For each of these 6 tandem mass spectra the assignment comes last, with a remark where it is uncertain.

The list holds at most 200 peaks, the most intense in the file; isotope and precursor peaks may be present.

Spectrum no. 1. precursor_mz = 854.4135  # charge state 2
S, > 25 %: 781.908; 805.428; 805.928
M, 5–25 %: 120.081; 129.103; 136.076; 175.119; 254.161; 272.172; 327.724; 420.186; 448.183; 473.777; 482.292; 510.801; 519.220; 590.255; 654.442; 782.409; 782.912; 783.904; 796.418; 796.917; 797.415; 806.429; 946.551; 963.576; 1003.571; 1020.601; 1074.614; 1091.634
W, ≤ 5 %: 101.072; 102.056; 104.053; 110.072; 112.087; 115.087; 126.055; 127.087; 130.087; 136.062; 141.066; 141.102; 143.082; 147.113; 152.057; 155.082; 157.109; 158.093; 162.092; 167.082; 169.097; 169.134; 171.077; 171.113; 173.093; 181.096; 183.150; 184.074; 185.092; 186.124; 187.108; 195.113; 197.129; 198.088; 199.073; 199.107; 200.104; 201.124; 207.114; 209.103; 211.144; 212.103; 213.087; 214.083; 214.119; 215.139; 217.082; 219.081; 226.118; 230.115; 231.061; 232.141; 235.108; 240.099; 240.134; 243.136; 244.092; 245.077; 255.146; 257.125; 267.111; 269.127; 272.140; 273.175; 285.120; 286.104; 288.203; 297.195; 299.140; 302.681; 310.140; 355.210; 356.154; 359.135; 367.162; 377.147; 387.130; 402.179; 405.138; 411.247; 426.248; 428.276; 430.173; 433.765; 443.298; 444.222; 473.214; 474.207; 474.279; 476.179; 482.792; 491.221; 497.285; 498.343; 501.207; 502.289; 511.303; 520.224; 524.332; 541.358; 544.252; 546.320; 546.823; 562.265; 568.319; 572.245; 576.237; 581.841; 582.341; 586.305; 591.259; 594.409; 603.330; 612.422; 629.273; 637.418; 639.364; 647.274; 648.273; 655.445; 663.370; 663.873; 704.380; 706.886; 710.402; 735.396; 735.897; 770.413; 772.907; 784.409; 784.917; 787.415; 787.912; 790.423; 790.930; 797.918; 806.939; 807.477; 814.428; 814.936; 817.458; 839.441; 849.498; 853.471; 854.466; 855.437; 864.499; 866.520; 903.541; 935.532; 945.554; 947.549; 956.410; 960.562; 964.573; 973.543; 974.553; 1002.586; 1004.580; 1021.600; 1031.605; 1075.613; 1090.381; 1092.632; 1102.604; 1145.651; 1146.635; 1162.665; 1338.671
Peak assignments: 175.119 y1 +R, 272.172 y2 +P, 428.276 y3 +R, 541.358 y4 +L, 654.442 y5 +I, 866.520 y7 +PD, 963.576 y8 +P, 482.292 y8++, 1020.601 y9 +G, 510.801 y9++, 1091.634 y10 +A, 546.320 y10++, 1162.665 y11 +A, 581.841 y11++, 663.370 y12++ +Y, 706.886 y13++ +S, 735.396 y14++ +G, 157.109 y1-H2O, 158.093 y1-NH3, 254.161 y2-H2O, 255.146 y2-NH3, 411.247 y3-NH3, 524.332 y4-NH3, 637.418 y5-NH3, 849.498 y7-NH3, 946.551 y8-NH3, 473.777 y8-NH3++, 1002.586 y9-H2O, 1003.571 y9-NH3, 502.289 y9-NH3++, 1074.614 y10-NH3, 1145.651 y11-NH3, 141.066 b2-H3PO4, 198.088 b3-H3PO4, 285.120 b4-H3PO4, 448.183 b5-H3PO4, 519.220 b6-H3PO4, 590.255 b7-H3PO4, 647.274 b8-H3PO4, 956.410 b11-H3PO4, 1338.671 b14-H3PO4, 805.428 p-H3PO4++, 115.087 AA-CO internal, 127.087 GP-CO internal, 143.082 AA internal, 155.082 GP internal, 185.092 PD-CO internal, 195.113 PP internal, 200.104 AAG internal, 207.114 YA-CO internal, 213.087 PD internal, 226.118 AGP internal, 235.108 YA internal, 310.140 PPD internal, 367.162 GPPD internal, 112.087 R-NH3 immonium, 136.076 Y immonium, 273.175 y2 isotope, 474.279 y8-NH3++ isotope, 482.792 y8++ isotope, 511.303 y9++ isotope, 520.224 b6-H3PO4 isotope, 546.823 y10++ isotope, 582.341 y11++ isotope, 591.259 b7-H3PO4 isotope, 648.273 b8-H3PO4 isotope, 655.445 y5 isotope, 663.873 y12++ isotope, 735.897 y14++ isotope, 805.928 p-H3PO4++ isotope, 806.429 p-H3PO4++ 2nd isotope, 947.549 y8-NH3 isotope, 964.573 y8 isotope, 1004.580 y9-NH3 isotope, 1021.600 y9 isotope, 1075.613 y10-NH3 isotope, 1092.632 y10 isotope
Possible sequences:
* AS(+79.97)GSYAAGPPDILRPR - high
* ASGS(+79.97)YAAGPPDILRPR - very low
Molecular formula: C71H115N22O25P
Share of listed intensity explained: 59%
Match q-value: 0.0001
Protein match: Amino acid permease (NCU05776, V5IKP7)
Residues the ladder does not order: A1-S2, P10-D11

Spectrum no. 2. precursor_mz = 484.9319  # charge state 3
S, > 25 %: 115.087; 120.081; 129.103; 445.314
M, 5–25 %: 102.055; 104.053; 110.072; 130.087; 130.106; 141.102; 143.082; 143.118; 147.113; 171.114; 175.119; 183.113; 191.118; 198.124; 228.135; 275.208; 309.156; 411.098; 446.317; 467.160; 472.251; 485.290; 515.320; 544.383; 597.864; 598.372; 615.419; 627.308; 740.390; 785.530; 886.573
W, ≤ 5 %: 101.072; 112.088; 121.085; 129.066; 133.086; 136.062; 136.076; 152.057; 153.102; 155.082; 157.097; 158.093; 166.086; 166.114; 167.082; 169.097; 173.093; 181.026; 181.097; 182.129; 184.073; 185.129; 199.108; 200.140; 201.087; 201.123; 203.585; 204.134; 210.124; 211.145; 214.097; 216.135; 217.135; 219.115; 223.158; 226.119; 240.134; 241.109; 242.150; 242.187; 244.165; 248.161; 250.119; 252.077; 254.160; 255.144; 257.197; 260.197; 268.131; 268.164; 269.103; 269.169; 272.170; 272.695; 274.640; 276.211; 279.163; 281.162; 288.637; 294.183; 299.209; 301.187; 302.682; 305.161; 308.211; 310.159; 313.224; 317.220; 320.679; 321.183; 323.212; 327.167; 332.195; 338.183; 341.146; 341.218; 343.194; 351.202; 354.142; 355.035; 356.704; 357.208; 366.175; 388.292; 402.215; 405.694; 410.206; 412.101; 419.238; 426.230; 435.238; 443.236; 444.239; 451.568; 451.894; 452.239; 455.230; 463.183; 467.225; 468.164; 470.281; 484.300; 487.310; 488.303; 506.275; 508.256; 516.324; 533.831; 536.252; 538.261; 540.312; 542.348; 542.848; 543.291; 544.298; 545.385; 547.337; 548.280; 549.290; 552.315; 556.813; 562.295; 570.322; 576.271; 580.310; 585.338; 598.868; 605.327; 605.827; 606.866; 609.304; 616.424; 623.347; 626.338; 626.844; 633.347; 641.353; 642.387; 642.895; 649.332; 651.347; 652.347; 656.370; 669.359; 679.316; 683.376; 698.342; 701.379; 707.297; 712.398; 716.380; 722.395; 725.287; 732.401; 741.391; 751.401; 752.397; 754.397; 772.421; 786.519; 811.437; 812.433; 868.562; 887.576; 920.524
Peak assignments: 147.113 y1 +K, 275.208 y2 +K, 388.292 y3 +L, 445.314 y4 +G, 223.158 y4++, 544.383 y5 +V, 272.695 y5++, 615.419 y6 +A, 308.211 y6++, 785.530 y8 +GL, 886.573 y9 +T, 143.082 b2 +AA, 725.287 b7, 129.103 y1-H2O, 130.087 y1-NH3, 257.197 y2-H2O, 868.562 y9-H2O, 542.348 y11-H3PO4++, 606.866 y12-H3PO4++, 642.387 y13-H3PO4++, 341.146 b4-H3PO4, 627.308 b7-H3PO4, 354.142 b7-H2O++, 740.390 b8-H3PO4, 811.437 b9-H3PO4, 115.087 a2, 228.135 AVG internal, 242.150 GLA internal, 299.209 GLK internal, 341.218 GLAV internal, 102.055 E immonium, 130.106 y1-H2O isotope, 276.211 y2 isotope, 446.317 y4 isotope, 542.848 y11-H3PO4++ isotope, 545.385 y5 isotope, 616.424 y6 isotope, 741.391 b8-H3PO4 isotope, 812.433 b9-H3PO4 isotope, 887.576 y9 isotope
Possible sequences:
* AAES(+79.97)KTGLAVGLKK - very high
Molecular formula: C60H110N17O22P
Share of listed intensity explained: 44%
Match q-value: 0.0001
Protein match: 60S ribosomal protein L36 (NCU03302, Q7SEP1)
Residues the ladder does not order: E3-K5

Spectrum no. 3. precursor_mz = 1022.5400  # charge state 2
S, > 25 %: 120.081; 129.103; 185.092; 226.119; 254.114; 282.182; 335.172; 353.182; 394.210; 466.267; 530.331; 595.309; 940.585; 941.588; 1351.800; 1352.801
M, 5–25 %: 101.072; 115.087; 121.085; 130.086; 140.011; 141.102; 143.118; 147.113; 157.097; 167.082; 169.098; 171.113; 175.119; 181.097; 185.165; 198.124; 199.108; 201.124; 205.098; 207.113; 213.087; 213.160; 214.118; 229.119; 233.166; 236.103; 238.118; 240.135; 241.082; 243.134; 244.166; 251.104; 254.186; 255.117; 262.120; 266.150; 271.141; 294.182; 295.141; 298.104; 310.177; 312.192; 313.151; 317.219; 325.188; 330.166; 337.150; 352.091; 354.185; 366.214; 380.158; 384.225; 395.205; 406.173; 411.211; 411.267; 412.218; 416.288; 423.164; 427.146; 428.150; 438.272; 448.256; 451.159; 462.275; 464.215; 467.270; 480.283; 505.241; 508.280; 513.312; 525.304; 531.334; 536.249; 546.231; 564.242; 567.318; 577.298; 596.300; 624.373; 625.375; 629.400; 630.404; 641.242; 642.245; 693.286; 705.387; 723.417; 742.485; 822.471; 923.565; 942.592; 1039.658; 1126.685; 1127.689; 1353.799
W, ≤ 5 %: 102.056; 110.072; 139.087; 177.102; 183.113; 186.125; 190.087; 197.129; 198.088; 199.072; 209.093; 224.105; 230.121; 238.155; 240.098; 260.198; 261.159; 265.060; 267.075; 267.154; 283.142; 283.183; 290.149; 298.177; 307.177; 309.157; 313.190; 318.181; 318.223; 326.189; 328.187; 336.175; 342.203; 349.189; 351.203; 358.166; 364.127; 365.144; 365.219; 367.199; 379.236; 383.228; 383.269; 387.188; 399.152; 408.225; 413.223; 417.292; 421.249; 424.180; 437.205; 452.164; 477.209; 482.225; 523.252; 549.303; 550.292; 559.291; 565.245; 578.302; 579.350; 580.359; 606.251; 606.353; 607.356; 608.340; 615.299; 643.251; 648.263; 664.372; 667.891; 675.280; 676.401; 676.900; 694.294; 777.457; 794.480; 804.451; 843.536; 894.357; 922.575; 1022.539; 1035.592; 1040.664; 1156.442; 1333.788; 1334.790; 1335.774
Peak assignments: 147.113 y1 +K, 260.198 y2 +L, 317.219 y3 +G, 416.288 y4 +V, 530.331 y5 +N, 629.400 y6 +V, 742.485 y7 +L, 843.536 y8 +T, 940.585 y9 +P, 1039.658 y10 +V, 1126.685 y11 +S, 1351.800 y13 +PQ, 676.401 y13++, 185.092 b2 +SP, 352.091 b3 +S(+79.97), 451.159 b4 +V, 564.242 b5 +L, 693.286 b6 +E, 129.103 y1-H2O, 130.086 y1-NH3, 922.575 y9-H2O, 923.565 y9-NH3, 1333.788 y13-H2O, 667.891 y13-NH3++, 167.082 b2-H2O, 254.114 b3-H3PO4, 353.182 b4-H3PO4, 466.267 b5-H3PO4, 546.231 b5-H2O, 595.309 b6-H3PO4, 675.280 b6-H2O, 157.097 a2, 423.164 a4, 536.249 a5, 1022.539 p++, 143.118 GL-CO internal, 171.113 GL internal, 181.097 PT-H2O internal, 185.165 VL-CO internal, 186.125 VN-CO internal, 197.129 VP internal, 198.124 PQ-CO internal, 199.108 PT internal, 213.160 VL internal, 214.118 VN internal, 226.119 PQ internal, 243.134 LE internal, 265.060 PS(+79.97) internal, 267.075 S(+79.97)V internal, 271.141 NVG internal, 294.182 PTL-H2O internal, 295.141 PQS-H2O internal, 298.177 VPT internal, 312.192 PTL internal, 313.151 PQS internal, 313.190 VNV internal, 342.203 VLE internal, 364.127 PS(+79.97)V internal, 380.158 S(+79.97)VL internal, 384.225 NVGL internal, 412.218 PQSV internal, 477.209 PS(+79.97)VL internal, 525.304 PTLVN internal, 606.251 PS(+79.97)VLE internal, 624.373 PTLVNV internal, 101.072 Q immonium, 102.056 E immonium, 255.117 b3-H3PO4 isotope, 318.223 y3 isotope, 354.185 b4-H3PO4 isotope, 413.223 PQSV internal isotope, 417.292 y4 isotope, 452.164 b4 isotope, 467.270 b5-H3PO4 isotope, 531.334 y5 isotope, 565.245 b5 isotope, 625.375 PTLVNV internal isotope, 630.404 y6 isotope, 676.900 y13++ isotope, 694.294 b6 isotope, 941.588 y9 isotope, 942.592 y9 2nd isotope, 1040.664 y10 isotope, 1127.689 y11 isotope, 1352.801 y13 isotope, 1353.799 y13 2nd isotope
Possible sequences:
* SPS(+79.97)VLEPQSVPTLVNVGLK - low
* S(+79.97)PSVLEPQSVPTLVNVGLK - low
Protein match: Thiamine thiazole synthase (NCU06110, Q1K6I4)

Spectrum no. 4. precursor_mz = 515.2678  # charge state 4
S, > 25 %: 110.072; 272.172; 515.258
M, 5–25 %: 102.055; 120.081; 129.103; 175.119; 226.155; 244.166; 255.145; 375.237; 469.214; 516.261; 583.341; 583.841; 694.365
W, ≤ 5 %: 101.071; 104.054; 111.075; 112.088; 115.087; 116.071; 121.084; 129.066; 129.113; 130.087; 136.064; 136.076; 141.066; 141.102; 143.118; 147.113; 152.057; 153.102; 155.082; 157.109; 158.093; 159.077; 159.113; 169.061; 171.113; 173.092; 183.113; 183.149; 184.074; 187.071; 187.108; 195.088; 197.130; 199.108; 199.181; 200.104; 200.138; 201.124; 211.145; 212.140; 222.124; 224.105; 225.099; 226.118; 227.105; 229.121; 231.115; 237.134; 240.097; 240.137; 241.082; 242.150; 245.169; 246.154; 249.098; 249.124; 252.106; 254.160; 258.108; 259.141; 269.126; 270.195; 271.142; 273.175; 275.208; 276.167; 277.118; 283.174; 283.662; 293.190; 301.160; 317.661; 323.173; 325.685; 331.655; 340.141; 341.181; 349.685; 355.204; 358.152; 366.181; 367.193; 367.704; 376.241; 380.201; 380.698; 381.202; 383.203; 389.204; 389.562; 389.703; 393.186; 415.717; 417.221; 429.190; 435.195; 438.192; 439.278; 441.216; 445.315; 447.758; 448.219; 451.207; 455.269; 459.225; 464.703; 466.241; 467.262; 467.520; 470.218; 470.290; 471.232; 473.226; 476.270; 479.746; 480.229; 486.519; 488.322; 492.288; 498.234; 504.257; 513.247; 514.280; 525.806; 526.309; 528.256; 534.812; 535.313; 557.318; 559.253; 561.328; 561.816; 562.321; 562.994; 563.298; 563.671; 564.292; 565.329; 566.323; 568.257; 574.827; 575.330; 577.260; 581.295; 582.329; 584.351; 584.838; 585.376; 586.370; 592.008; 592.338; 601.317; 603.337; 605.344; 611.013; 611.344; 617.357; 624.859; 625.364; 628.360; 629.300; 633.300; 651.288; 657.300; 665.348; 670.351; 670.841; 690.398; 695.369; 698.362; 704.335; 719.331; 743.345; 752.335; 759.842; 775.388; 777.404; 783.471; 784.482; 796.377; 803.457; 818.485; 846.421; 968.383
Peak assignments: 175.119 y1 +R, 276.167 y2 +T, 375.237 y3 +V, 488.322 y4 +I, 585.376 y5 +P, 293.190 y5++, 783.471 y7 +PT, 470.290 y8++ +R, 534.812 y9++ +E, 583.341 y10++ +P, 187.071 b2 +EG, 157.109 y1-H2O, 158.093 y1-NH3, 259.141 y2-NH3, 525.806 y9-H2O++, 526.309 y9-NH3++, 574.827 y10-NH3++, 624.859 y11-H3PO4++, 777.404 y13-H2O++, 169.061 b2-H2O, 469.214 b5-H2O, 694.365 b7-H2O, 438.192 b8-H2O++, 629.300 b11-H2O++, 102.055 a1, 159.077 a2, 301.160 SGR internal, 383.203 PER internal, 439.278 GRPK internal, 112.088 R-NH3 immonium, 129.113 R immonium, 376.241 y3 isotope, 470.218 b5-H2O isotope, 535.313 y9++ isotope, 575.330 y10-NH3++ isotope, 583.841 y10++ isotope, 625.364 y11-H3PO4++ isotope, 695.369 b7-H2O isotope
Possible sequences:
* EGSGRPKT(+79.97)PERPTPIVTR - high
Molecular formula: C84H145N28O30P
Share of listed intensity explained: 24%
Protein match: Uncharacterized protein (NCU05954, Q7S1W7)
Residues the ladder does not order: E1-G2, S3-T8, P12-T13

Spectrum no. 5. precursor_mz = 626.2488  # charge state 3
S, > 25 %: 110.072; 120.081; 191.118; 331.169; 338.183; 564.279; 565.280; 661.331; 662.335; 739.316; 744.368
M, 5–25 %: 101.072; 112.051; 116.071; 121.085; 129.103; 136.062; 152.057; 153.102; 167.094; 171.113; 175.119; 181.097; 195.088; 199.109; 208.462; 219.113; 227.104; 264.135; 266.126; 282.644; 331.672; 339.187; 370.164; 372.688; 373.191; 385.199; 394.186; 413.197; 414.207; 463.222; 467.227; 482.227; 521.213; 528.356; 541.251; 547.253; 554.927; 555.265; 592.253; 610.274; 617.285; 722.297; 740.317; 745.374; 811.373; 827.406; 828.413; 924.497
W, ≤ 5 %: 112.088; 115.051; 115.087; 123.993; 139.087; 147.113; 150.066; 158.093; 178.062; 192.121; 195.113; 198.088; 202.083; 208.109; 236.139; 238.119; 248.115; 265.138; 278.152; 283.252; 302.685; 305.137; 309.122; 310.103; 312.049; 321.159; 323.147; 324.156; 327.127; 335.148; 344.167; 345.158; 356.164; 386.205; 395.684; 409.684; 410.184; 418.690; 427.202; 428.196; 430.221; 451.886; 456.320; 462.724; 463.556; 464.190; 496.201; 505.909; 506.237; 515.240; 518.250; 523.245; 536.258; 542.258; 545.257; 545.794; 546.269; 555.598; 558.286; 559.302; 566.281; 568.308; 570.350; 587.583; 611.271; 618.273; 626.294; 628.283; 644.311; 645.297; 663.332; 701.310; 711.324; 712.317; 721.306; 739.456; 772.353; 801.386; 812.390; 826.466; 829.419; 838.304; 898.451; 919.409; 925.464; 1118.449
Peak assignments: 175.119 y1 +R, 338.183 y2 +Y, 467.227 y3 +E, 564.279 y4 +P, 282.644 y4++, 661.331 y5 +P, 331.169 y5++, 219.113 b2 +FA, 413.197 b4 +GH, 541.251 b5 +Q, 158.093 y1-NH3, 321.159 y2-NH3, 546.269 y4-H2O, 547.253 y4-NH3, 644.311 y5-NH3, 744.368 y6-H3PO4, 372.688 y6-H3PO4++, 536.258 y9-H3PO4++, 523.245 b5-H2O, 610.274 b6-H3PO4, 739.316 b7-H3PO4, 370.164 b7-H3PO4++, 418.690 b8-H3PO4++, 191.118 a2, 385.199 a4, 167.094 GH-CO internal, 171.113 PT-CO internal, 181.097 PT-H2O internal, 195.088 GH internal, 195.113 PP internal, 199.109 PT internal, 227.104 EP internal, 266.126 HQ internal, 323.147 GHQ internal, 324.156 PPE internal, 394.186 AGHQ internal, 101.072 Q immonium, 110.072 H immonium, 112.088 R-NH3 immonium, 120.081 F immonium, 121.085 F immonium isotope, 192.121 a2 isotope, 331.672 y5++ isotope, 339.187 y2 isotope, 373.191 y6-H3PO4++ isotope, 386.205 a4 isotope, 542.258 b5 isotope, 565.280 y4 isotope, 566.281 y4 2nd isotope, 662.335 y5 isotope, 740.317 b7-H3PO4 isotope, 745.374 y6-H3PO4 isotope
Possible sequences:
* FAGHQS(+79.97)EPTT(+79.97)PPEYR - high
Molecular formula: C76H111N21O31P2
Share of listed intensity explained: 69%
Protein match: PUM-HD domain-containing protein (NCU16560, V5IR29)
Residues the ladder does not order: F1-A2, G3-H4, S6-T10

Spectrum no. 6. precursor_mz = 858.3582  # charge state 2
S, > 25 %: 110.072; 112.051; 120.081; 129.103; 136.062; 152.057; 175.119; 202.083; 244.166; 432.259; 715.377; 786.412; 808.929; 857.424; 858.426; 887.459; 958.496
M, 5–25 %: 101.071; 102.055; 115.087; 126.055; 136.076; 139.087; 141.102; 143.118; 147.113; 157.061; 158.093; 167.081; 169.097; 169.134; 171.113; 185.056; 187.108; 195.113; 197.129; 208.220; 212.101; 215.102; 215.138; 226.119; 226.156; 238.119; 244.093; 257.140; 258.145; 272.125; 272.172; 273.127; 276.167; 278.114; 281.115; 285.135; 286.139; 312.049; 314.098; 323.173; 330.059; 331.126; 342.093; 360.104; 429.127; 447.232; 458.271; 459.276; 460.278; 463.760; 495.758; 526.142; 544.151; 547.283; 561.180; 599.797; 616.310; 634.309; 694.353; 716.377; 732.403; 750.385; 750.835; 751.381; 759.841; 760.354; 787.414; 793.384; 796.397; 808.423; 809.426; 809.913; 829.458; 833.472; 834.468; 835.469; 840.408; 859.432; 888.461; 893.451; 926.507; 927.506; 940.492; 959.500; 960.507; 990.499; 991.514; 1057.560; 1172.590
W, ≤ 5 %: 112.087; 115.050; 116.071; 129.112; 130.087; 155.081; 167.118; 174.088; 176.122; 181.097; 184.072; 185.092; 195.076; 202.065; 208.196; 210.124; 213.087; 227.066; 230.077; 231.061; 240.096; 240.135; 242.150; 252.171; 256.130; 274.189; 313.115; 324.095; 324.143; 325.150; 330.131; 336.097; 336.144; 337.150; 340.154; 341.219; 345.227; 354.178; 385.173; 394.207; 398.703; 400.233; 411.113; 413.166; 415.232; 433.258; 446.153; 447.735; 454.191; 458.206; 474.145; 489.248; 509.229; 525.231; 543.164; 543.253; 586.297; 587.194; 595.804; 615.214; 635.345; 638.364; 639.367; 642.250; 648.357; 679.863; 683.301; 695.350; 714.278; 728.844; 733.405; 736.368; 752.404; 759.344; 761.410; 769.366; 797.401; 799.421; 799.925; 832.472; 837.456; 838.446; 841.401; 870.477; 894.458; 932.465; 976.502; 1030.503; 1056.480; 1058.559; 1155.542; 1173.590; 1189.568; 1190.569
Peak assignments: 175.119 y1 +R, 274.189 y2 +V, 345.227 y3 +A, 432.259 y4 +S, 547.283 y5 +D, 714.278 y6 +S(+79.97), 1056.480 y10, 1155.542 y11 +V, 202.083 b2 +SN, 331.126 b3 +E, 446.153 b4 +D, 561.180 b5 +D, 158.093 y1-NH3, 415.232 y4-NH3, 616.310 y6-H3PO4, 715.377 y7-H3PO4, 786.412 y8-H3PO4, 887.459 y9-H3PO4, 958.496 y10-H3PO4, 1057.560 y11-H3PO4, 1172.590 y12-H3PO4, 184.072 b2-H2O, 185.056 b2-NH3, 313.115 b3-H2O, 314.098 b3-NH3, 429.127 b4-NH3, 543.164 b5-H2O, 544.151 b5-NH3, 174.088 a2, 240.135 SAV-H2O internal, 258.145 SAV internal, 286.139 DVA internal, 330.131 DDV internal, 342.093 EDD-H2O internal, 360.104 EDD internal, 474.145 NEDD internal, 102.055 E immonium, 112.087 R-NH3 immonium, 176.122 y1 isotope, 433.258 y4 isotope, 716.377 y7-H3PO4 isotope, 787.414 y8-H3PO4 isotope, 888.461 y9-H3PO4 isotope, 959.500 y10-H3PO4 isotope, 960.507 y10-H3PO4 2nd isotope, 1058.559 y11-H3PO4 isotope, 1173.590 y12-H3PO4 isotope
Possible sequences:
* SNEDDVATAVS(+79.97)DSAVR - very high
Molecular formula: C64H107N20O33P
Share of listed intensity explained: 29%
Protein match: Flotillin domain-containing protein (NCU05899, Q7S406)
Residues the ladder does not order: S1-N2, A7-V10

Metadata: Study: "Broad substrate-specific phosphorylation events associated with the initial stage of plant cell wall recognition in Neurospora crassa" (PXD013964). The analysed material came from Neurospora crassa. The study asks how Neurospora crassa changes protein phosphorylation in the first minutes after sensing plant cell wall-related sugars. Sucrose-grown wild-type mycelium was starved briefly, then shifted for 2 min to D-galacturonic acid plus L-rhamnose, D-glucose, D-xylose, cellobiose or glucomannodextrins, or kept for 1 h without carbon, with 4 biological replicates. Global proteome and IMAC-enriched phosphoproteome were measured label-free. Digestion was done with trypsin. Acquisition instrument: Q Exactive.